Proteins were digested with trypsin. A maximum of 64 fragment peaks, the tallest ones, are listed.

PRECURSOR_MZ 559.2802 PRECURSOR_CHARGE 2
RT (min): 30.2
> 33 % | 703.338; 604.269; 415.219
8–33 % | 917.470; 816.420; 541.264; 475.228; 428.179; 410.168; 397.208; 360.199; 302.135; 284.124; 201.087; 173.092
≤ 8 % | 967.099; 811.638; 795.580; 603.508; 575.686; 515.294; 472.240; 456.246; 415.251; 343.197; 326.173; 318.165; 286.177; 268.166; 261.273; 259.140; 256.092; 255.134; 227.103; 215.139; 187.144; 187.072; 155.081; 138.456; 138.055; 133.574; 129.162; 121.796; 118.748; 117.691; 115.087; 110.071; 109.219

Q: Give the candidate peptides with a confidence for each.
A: AETLVEDGQR (99%)

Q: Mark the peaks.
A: 173.092 (a_2), 187.144 (int. TL-CO), 201.087 (b_2), 215.139 (int. TL), 284.124 (b_3-H2O), 302.135 (b_3), 360.199 (y_3), 397.208 (b_4-H2O), 415.219 (b_4), 475.228 (y_4), 604.269 (y_5), 703.338 (y_6), 816.420 (y_7), 917.470 (y_8)

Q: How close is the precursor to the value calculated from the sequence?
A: Referenced to the computed m/z of 559.2778, the error is +4.2 ppm.

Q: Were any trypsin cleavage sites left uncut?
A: There are none.

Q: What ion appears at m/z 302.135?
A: The m/z 302.135 peak is b_3, meaning the first 3 residues (AET), charge 1+.

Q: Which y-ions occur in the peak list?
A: y3, y4, y5, y6, y7 and y8.